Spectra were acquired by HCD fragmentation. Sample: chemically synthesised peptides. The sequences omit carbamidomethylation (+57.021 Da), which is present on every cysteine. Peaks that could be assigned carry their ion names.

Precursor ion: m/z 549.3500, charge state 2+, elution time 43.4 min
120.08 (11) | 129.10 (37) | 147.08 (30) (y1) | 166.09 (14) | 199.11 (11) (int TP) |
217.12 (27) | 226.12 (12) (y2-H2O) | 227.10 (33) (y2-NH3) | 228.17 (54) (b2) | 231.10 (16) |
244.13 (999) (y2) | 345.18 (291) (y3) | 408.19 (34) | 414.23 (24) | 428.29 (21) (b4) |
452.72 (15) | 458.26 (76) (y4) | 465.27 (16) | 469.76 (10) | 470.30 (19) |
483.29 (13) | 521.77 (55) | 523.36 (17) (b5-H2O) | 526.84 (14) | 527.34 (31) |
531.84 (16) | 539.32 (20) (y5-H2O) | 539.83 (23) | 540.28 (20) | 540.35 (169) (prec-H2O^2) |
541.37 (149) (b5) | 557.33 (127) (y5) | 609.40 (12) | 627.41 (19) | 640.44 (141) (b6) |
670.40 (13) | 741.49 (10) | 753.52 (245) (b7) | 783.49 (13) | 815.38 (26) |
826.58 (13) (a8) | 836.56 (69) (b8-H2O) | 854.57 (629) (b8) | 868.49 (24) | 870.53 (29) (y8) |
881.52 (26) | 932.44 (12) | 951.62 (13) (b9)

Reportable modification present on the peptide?
None to report.

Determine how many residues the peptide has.
It has 10 residues.

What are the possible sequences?
  VKLSIVLTPQ (99%)

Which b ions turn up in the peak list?
b2, b4, b5, b6, b7, b8 and b9.

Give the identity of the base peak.
m/z 244.13 is identified as y2, representing the last 2 residues (PQ), charge 1+.

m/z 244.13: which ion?
m/z: 244.13 | Ion: y2 | Description: the last 2 residues (PQ), charge 1+